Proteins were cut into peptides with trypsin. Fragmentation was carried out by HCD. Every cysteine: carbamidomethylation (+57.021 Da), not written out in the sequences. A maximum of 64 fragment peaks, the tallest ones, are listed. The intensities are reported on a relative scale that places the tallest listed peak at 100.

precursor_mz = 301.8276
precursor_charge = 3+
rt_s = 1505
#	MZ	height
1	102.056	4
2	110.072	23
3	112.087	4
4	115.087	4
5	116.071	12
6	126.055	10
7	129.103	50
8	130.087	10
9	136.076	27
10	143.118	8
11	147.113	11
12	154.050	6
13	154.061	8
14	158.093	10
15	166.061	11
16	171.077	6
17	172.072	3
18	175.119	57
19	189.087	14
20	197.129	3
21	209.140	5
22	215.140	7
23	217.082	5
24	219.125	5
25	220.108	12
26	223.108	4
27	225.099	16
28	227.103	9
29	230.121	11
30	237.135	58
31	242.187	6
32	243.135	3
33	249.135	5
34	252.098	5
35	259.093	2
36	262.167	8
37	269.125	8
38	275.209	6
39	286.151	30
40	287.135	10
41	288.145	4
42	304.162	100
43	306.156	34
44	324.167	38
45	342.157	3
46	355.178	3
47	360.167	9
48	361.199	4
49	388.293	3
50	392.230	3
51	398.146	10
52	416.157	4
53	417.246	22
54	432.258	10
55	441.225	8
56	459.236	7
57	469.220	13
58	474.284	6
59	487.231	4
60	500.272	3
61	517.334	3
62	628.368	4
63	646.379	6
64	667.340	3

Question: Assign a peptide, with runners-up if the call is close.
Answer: VHSYLER
Confidence: 99%

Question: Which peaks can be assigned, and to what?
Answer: 102.056 E immonium; 110.072 H immonium; 112.087 R-NH3 immonium; 136.076 Y immonium; 158.093 y1-NH3; 175.119 y1; 209.140 a2; 215.140 int. LE-CO; 219.125 b2-H2O; 225.099 int. HS; 237.135 b2; 243.135 int. LE; 286.151 y2-H2O; 287.135 y2-NH3; 304.162 y2; 306.156 b3-H2O; 324.167 b3; 417.246 y3; 459.236 a4; 469.220 b4-H2O; 487.231 b4; 667.340 y5

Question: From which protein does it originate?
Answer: Lysine-specific histone demethylase 1A (KDM1A, O60341, Homo sapiens), residues 252 to 258.

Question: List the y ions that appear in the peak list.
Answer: y1, y2, y3 and y5.